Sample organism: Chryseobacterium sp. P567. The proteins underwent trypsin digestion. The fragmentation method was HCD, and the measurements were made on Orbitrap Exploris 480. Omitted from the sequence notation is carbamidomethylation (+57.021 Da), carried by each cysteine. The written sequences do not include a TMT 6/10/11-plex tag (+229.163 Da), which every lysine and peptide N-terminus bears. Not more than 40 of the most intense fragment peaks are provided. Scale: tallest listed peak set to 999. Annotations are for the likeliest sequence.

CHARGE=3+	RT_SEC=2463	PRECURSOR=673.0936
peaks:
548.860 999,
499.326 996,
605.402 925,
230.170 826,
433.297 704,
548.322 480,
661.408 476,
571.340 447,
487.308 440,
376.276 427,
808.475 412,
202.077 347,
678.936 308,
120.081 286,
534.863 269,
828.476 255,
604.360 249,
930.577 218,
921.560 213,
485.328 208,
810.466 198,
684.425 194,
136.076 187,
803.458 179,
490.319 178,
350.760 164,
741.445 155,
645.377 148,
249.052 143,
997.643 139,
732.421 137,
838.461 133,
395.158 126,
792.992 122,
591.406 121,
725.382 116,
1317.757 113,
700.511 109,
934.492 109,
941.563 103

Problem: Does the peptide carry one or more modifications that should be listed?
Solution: None.

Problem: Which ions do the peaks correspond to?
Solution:
imm F	120.08
cleaved tag	230.17
b2^2+	350.76
y1	376.28
y2	433.30
b5-H2O^2+	490.32
b5^2+	499.33
y3	548.32
b6^2+	548.86
b7^2+	605.40
y4	661.41
b8^2+	678.94
b2	700.51
b10^2+	792.99
y5	808.48
y6	921.56
b5	997.64
y10	1317.76

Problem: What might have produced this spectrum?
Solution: LKPAEVLFLDGK - 99%
Another precursor seems to contribute: VNQIGSLSETMAAVQMAQNNK [z=4] - b3 571.34, y3 604.36, b4 684.43, y4 732.42, b5 741.45, y5 803.46, b6 828.48, y6 934.49, b7 941.56